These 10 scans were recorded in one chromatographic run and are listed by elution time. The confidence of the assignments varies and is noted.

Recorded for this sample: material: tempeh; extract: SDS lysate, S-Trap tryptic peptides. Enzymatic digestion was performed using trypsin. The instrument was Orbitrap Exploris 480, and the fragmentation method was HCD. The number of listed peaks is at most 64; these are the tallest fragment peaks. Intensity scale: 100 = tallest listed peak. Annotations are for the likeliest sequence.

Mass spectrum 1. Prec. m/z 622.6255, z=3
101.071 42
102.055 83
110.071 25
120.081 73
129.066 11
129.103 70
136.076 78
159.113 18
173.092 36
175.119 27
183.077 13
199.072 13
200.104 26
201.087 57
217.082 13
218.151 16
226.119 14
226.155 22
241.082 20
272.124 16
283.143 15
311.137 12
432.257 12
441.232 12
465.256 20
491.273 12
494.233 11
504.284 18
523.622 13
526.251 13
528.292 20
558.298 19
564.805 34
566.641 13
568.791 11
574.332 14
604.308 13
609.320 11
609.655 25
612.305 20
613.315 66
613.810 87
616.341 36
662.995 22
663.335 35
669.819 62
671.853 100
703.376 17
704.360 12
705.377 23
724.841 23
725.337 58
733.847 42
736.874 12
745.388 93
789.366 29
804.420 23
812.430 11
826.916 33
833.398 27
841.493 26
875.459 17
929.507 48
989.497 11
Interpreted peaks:
175.119  y1 +R
432.257  y3 +KE
574.332  y5 +AA
703.376  y6 +E
804.420  y7 +T
875.459  y8 +A
989.497  y9 +N
568.791  y10^2+ +F
612.305  y11^2+ +S
669.819  y12^2+ +N[Deamidated]
733.847  y13^2+ +Q
833.398  y15^2+ +AQ
201.087  b2 +AE
272.124  b3 +A
724.841  y13-18^2+
725.337  y13-17^2+
789.366  y14-17^2+
183.077  b2-18
173.092  a2
101.071  imm(Q)
102.055  imm(E)
120.081  imm(F)
Best hit: AEAQQN[Deamidated]SFNATEAAKER
ID confidence: 0.98
Also possible: none close
Precursor mass error: -0.2 ppm
Precursor neutral mass: 1864.855 Da

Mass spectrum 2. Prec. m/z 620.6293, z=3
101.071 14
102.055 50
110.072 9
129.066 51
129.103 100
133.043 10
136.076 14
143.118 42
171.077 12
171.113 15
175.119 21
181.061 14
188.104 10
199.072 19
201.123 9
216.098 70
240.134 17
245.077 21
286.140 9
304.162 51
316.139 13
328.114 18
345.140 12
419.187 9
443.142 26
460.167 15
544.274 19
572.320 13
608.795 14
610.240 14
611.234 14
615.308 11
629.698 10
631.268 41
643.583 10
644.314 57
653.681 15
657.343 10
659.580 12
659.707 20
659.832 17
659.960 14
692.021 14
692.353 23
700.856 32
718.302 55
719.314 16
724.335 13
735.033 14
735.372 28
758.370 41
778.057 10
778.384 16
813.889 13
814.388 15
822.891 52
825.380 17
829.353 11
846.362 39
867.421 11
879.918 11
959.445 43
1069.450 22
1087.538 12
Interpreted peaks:
175.119  y1 +R
304.162  y2 +E
419.187  y3 +D
631.268  y5 +PD
316.139  y5^2+
718.302  y6 +S
846.362  y7 +Q
959.445  y8 +L
1087.538  y9 +K
544.274  y9^2+
608.795  y10^2+ +E
644.314  y11^2+ +A
700.856  y12^2+ +I
758.370  y13^2+ +D
822.891  y14^2+ +E
879.918  y15^2+ +N
216.098  b2 +TN
345.140  b3 +E
460.167  b4 +D
615.308  b11^2+
813.889  y14-18^2+
199.072  b2-17
328.114  b3-17
443.142  b4-17
188.104  a2
245.077  int(ED)
101.071  imm(Q)
102.055  imm(E)
814.388  y14-18^2+ iso1
Best hit: TNEDIAEKLQSPDDER
ID confidence: 0.99
Also possible: none close
Precursor mass error: +6.2 ppm
Precursor neutral mass: 1858.866 Da

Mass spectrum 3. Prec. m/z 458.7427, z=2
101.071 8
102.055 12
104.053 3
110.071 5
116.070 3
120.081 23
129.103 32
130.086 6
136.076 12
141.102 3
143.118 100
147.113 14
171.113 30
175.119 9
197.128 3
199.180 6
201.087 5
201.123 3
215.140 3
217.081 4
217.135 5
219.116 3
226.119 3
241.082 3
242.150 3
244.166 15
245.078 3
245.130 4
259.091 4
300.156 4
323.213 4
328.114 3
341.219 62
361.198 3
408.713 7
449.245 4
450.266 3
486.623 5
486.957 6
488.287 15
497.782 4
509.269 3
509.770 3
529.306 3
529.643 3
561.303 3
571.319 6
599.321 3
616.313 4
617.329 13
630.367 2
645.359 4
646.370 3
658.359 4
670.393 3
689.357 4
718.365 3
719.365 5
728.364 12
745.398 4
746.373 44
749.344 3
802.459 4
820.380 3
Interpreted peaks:
147.113  y1 +K
244.166  y2 +P
341.219  y3 +P
488.287  y4 +F
617.329  y5 +E
746.373  y6 +E
171.113  b2 +GL
300.156  b3 +E
129.103  y1-18
130.086  y1-17
599.321  y5-18
728.364  y6-18
143.118  a2
217.135  int(FP-28)
241.082  int(EE-18)
245.130  int(FP)
259.091  int(EE)
102.055  imm(E)
120.081  imm(F)
Best hit: GLEEFPPK
ID confidence: 0.99
Also possible: none close
Precursor mass error: +0.7 ppm
Precursor neutral mass: 915.471 Da

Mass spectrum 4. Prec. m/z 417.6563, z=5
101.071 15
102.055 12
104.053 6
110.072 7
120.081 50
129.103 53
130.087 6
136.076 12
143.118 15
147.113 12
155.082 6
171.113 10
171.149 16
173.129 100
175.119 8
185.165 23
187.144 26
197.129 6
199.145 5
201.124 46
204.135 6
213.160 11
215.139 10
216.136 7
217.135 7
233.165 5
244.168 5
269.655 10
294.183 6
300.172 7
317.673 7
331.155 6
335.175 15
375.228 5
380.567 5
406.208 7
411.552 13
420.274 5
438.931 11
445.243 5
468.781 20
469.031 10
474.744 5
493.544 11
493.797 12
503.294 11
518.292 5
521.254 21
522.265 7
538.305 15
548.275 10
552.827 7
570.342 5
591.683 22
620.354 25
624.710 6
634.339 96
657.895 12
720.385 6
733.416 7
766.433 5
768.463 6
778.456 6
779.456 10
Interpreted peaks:
147.113  y1 +K
375.228  y3 +LD
778.456  y6 +FQK
503.294  y8^2+ +VQ
552.827  y9^2+ +V
657.895  y11^2+ +PL
438.931  y11^3+
779.456  y13^2+ +N[Deamidated]K
591.683  y15^3+ +SK
624.710  y16^3+ +V
213.160  b2 +LV
129.103  y1-18
130.087  y1-17
445.243  y7-17^2+
185.165  a2
101.071  imm(Q)
120.081  imm(F)
Best hit: LVVSKN[Deamidated]KPLVVQFQKLDK
ID confidence: 0.95
Also possible: none close
Precursor mass error: +2.2 ppm
Precursor neutral mass: 2083.245 Da

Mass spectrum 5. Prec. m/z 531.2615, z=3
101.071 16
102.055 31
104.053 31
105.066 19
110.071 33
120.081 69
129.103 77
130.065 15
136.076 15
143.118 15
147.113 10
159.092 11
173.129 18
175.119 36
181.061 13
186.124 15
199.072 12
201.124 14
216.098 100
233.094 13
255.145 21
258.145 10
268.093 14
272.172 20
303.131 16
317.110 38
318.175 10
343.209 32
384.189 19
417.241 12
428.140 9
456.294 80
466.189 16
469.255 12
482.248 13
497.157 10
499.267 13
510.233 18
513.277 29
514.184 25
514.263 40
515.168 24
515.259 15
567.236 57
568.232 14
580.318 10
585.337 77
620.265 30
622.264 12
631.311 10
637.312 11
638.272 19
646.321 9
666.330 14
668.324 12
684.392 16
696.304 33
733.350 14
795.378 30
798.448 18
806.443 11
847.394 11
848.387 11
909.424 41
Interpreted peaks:
175.119  y1 +R
466.189  y3 +MC[Carbamidomethyl]
567.236  y4 +T
638.272  y5 +A
848.387  y7 +N[Ammonia-loss]L
631.311  b5
513.277  b9^2+
620.265  y5-18
733.350  y6-18
233.094  a2
102.055  imm(E)
104.053  imm(M)
Best hit: MEKELIN[Ammonia-loss]LATMC[Carbamidomethyl]R
ID confidence: 0.70
Also possible: none close
Precursor neutral mass: 1590.763 Da

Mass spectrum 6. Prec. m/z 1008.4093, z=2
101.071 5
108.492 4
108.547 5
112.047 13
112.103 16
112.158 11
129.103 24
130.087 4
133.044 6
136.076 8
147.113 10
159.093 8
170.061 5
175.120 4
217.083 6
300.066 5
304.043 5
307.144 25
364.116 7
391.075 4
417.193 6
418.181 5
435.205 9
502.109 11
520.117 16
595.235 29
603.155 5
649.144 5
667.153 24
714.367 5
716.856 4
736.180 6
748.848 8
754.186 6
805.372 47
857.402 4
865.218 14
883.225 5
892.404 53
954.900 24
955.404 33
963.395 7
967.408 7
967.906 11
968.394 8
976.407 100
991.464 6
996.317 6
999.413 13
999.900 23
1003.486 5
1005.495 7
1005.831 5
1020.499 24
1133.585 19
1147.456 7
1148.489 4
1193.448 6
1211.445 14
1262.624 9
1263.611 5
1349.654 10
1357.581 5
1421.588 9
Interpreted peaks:
147.113  y1 +K
307.144  y2 +C[Carbamidomethyl]
435.205  y3 +Q
595.235  y4 +C[Carbamidomethyl]
805.372  y6 +PI
892.404  y7 +S
1020.499  y8 +K
1133.585  y9 +L
1262.624  y10 +E
1349.654  y11 +S
748.848  y12^2+ +M[Oxidation]
304.043  b2 +C[Pyro-carbamidomethyl]C[Carbamidomethyl]
391.075  b3 +S
520.117  b4 +E
667.153  b5 +M[Oxidation]
754.186  b6 +S
883.225  b7 +E
996.317  b8 +L
1211.445  b10 +KS
1421.588  b12 +PI
129.103  y1-18
130.087  y1-17
417.193  y3-18
418.181  y3-17
716.856  y12-64^2+
502.109  b4-18
603.155  b5-64
649.144  b5-18
736.180  b6-18
865.218  b7-18
1357.581  b12-64
976.407  precursor-64^2+
999.900  precursor-17^2+
217.083  int(SE)
364.116  int(SEM[Oxidation])
101.071  imm(Q)
133.044  imm(C(cam))
Best hit: C[Pyro-carbamidomethyl]C[Carbamidomethyl]SEM[Oxidation]SELKSPIC[Carbamidomethyl]QC[Carbamidomethyl]K
ID confidence: 0.90
Also possible: none close
Precursor mass error: +5.6 ppm
Precursor neutral mass: 2014.804 Da

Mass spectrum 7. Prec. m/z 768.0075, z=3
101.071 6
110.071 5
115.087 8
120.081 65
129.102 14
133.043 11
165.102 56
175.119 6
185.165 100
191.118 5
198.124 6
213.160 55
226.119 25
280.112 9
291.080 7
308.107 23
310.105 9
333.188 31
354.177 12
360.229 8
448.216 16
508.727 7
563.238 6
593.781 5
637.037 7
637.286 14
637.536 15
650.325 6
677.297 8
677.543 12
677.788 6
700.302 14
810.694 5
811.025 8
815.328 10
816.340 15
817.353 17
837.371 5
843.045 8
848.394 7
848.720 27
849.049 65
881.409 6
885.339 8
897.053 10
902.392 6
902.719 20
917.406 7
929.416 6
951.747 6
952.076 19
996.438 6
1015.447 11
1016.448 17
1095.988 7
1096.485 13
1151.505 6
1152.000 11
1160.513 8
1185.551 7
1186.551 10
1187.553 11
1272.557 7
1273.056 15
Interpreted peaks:
885.339  y7
917.406  b9
129.102  y1-18
133.043  imm(C(cam))
Best hit: TSDAKDPMAIASDLGYDENC[Carbamidomethyl]K isolated at M+1
ID confidence: 0.60
Also possible: none close
Precursor neutral mass: 2301.001 Da (M+1 peak)

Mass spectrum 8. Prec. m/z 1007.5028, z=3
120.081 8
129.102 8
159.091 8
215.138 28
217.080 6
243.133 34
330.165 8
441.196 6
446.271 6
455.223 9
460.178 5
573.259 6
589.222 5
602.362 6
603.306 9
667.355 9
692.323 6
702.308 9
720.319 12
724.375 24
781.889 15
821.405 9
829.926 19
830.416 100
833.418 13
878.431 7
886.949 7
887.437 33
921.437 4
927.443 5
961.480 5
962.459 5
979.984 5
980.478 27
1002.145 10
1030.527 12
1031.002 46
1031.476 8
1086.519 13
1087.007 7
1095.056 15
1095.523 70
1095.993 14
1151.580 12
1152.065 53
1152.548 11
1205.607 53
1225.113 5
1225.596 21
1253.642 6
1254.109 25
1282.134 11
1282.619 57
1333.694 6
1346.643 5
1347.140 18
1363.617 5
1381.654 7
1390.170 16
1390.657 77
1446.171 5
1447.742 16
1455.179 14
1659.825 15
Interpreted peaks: -
Best hit: none found
Precursor neutral mass: 3019.487 Da

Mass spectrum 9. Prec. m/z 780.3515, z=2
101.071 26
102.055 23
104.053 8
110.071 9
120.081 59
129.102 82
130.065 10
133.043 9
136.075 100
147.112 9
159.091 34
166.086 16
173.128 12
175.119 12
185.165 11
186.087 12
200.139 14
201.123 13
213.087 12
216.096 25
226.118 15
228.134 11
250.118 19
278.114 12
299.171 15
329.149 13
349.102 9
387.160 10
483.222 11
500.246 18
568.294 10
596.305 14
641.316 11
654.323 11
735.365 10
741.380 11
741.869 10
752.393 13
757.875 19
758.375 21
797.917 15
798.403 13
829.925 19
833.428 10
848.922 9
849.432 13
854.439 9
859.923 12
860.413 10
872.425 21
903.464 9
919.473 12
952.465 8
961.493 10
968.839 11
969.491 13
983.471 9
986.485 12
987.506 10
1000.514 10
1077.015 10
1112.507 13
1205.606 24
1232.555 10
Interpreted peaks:
166.086  y1 +F
329.149  y2 +Y
216.096  b2 +NT
387.160  b4 +GN
500.246  b5 +L
986.485  b10
483.222  b5-17
596.305  b6-17
752.393  b8-17
349.102  int(C[Carbamidomethyl]GM)
104.053  imm(M)
120.081  imm(F)
133.043  imm(C(cam))
136.075  imm(Y)
Best hit: NTGNLLGVC[Carbamidomethyl]GMNYF
ID confidence: 0.90
Also possible: none close
Precursor mass error: -1.5 ppm
Precursor neutral mass: 1558.688 Da

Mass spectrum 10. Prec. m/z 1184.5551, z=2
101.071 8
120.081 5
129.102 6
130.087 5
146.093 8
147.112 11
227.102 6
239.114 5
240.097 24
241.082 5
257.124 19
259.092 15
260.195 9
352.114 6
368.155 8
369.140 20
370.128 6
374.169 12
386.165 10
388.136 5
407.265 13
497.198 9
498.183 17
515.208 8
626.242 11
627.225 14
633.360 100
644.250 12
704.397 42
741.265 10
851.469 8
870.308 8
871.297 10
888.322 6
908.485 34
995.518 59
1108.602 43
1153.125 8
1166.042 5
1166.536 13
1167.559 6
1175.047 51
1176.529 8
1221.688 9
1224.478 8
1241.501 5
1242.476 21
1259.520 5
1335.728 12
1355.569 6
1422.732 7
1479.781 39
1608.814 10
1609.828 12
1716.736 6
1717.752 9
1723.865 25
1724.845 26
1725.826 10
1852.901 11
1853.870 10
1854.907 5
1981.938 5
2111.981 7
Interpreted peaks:
147.112  y1 +K
260.195  y2 +L
407.265  y3 +F
633.360  y5 +PE
704.397  y6 +A
851.469  y7 +F
908.485  y8 +G
995.518  y9 +S
1108.602  y10 +L
1221.688  y11 +I
1335.728  y12 +N
1479.781  y14 +GS
1608.814  y15 +E
1723.865  y16 +N[Deamidated]
1852.901  y17 +E
1981.938  y18 +E
257.124  b2 +QQ
386.165  b3 +E
515.208  b4 +E
644.250  b5 +E
888.322  b7 +N[Deamidated]E
129.102  y1-18
130.087  y1-17
239.114  b2-18
240.097  b2-17
368.155  b3-18
369.140  b3-17
497.198  b4-18
498.183  b4-17
626.242  b5-18
627.225  b5-17
741.265  b6-18
870.308  b7-18
871.297  b7-17
1241.501  b11-18
1242.476  b11-17
1355.569  b12-17
1716.736  b16-18
101.071  a1
1175.047  precursor-18^2+
227.102  int(PE)
241.082  int(EE-18)
259.092  int(EE)
374.169  int(PEF)
388.136  int(EEE)
120.081  imm(F)
1609.828  y15 iso1
1717.752  b16-18 iso1
Best hit: QQEEEN[Deamidated]EGSNILSGFAPEFLK isolated at M+1
ID confidence: 0.90
Also possible: none close
Precursor neutral mass: 2367.096 Da (M+1 peak)